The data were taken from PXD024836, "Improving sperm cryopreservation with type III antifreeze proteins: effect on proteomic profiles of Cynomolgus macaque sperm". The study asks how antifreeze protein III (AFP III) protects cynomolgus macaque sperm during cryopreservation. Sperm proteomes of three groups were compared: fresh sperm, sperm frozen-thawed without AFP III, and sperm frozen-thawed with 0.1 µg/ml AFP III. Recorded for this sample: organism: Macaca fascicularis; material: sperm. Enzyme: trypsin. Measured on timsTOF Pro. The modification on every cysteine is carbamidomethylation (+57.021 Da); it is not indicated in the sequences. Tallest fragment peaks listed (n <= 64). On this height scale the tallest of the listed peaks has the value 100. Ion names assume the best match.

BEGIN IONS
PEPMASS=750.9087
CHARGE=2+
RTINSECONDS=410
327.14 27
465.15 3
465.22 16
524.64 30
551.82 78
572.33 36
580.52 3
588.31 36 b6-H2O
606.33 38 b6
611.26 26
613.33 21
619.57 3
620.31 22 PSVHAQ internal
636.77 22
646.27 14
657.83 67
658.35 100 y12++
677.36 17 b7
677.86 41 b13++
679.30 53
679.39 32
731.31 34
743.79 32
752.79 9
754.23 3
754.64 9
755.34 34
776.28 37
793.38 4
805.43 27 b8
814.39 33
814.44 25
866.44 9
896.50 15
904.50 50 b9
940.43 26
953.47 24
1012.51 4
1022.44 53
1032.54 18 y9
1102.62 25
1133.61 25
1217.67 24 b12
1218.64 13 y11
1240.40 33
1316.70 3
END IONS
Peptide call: GKPSVHAQVAELHK
Estimated confidence: 99%
Close rivals: none
Mods: none | Chemical formula: C66H109N21O19 | Mass error: -12.0 ppm | Share of listed intensity explained: 31% | Backbone bonds with an ion: 9 of 13 | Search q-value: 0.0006 | Precursor neutral mass: 1499.803 Da | Termini: one end was not made by the enzyme | Stretches of unproven order: G1-K2, S4-V5, A10-L12